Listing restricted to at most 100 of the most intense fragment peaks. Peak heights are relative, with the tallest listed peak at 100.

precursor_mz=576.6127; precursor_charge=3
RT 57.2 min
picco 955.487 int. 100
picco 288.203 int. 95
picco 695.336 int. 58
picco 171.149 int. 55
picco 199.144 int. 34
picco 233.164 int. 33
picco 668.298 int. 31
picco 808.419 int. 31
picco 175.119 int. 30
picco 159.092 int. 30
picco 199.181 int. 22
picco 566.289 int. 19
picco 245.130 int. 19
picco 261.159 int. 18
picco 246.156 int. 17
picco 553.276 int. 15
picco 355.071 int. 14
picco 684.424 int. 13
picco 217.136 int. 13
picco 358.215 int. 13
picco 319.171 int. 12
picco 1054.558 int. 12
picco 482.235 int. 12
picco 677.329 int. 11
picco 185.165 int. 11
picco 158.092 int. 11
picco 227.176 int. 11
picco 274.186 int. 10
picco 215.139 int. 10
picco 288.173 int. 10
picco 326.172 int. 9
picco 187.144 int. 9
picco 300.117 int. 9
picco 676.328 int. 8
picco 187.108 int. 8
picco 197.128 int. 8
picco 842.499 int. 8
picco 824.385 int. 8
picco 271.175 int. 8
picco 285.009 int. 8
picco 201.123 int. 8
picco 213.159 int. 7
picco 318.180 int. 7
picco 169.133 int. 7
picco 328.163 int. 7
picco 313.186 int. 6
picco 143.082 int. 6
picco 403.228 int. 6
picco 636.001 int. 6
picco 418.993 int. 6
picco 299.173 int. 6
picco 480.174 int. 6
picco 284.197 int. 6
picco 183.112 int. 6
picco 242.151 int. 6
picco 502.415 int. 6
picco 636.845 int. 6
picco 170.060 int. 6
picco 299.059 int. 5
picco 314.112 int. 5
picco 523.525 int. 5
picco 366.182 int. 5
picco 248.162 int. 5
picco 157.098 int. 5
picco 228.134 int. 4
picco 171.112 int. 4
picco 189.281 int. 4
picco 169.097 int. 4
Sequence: ILGFPSDSSGVDAYGSR
P(correct): 0.99
Other possibilities: -
Formula: C75H114N20O27; Mass error: +0.0 ppm; Share of listed intensity explained: 16%; Protein: Trehalose-phosphatase (MMYC01_201933, A0A175WCT4); Observed mass: 1726.816 Da
Explained peaks: 175.12 y1, 319.17 y3, 482.24 y4, 553.28 y5, 668.30 y6, 824.39 y8, 227.18 b2, 284.20 b3, 158.09 y1-NH3, 199.18 a2
Likely co-fragmented peptide: VVFIEYDLR (2+, m/z 577.32): 199.14 b2, 288.20 y2, 403.23 y3, 566.29 y4, 695.34 y5, 808.42 y6, 955.49 y7, 1054.56 y8

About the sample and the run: Sample: Madurella mycetomatis. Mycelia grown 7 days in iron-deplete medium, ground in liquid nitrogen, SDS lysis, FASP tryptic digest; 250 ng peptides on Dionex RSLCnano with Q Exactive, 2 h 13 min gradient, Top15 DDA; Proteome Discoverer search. Experimental condition: strain: MM55; material: mycelia; treatment: iron limitation; time: 7 days; medium: iron-deplete yeast nitrogen base with glucose and glutamine, pH 6.5; extract: SDS lysate, FASP tryptic digest. Peptides were produced with trypsin as the protease. Precursors were fragmented using HCD; instrument: Q Exactive.